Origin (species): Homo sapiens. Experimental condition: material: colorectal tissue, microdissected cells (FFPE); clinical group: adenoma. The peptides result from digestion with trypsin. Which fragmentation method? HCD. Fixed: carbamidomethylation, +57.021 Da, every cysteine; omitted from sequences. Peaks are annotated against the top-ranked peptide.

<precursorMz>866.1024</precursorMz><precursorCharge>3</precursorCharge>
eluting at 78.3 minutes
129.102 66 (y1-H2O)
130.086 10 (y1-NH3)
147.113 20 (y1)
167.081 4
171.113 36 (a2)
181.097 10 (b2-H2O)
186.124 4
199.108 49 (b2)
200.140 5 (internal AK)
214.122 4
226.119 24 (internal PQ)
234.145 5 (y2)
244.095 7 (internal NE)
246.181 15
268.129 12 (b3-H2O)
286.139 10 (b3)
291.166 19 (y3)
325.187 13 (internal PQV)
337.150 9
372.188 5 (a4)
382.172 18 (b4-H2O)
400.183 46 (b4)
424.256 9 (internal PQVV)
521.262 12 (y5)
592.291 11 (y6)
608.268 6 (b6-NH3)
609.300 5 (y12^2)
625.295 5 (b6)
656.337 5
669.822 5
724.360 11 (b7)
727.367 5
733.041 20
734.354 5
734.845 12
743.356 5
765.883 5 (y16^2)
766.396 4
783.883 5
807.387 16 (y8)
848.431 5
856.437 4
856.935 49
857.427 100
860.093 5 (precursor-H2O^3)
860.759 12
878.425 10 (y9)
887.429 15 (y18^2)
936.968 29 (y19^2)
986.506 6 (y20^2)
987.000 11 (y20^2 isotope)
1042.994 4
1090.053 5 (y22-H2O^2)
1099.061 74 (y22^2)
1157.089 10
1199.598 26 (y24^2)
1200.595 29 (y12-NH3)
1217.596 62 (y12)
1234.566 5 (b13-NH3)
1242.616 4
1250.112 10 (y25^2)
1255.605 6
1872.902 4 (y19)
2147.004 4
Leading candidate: PTSNPQVVNEGGAKPELASQATEGSK
How sure: 99%
Monoisotopic mass: 2595.2776 Da; Mass error: +3.0 ppm; Backbone bonds with an ion: 16 of 25; Source protein: THUMP domain-containing protein 1 (THUMPD1, Q9NXG2)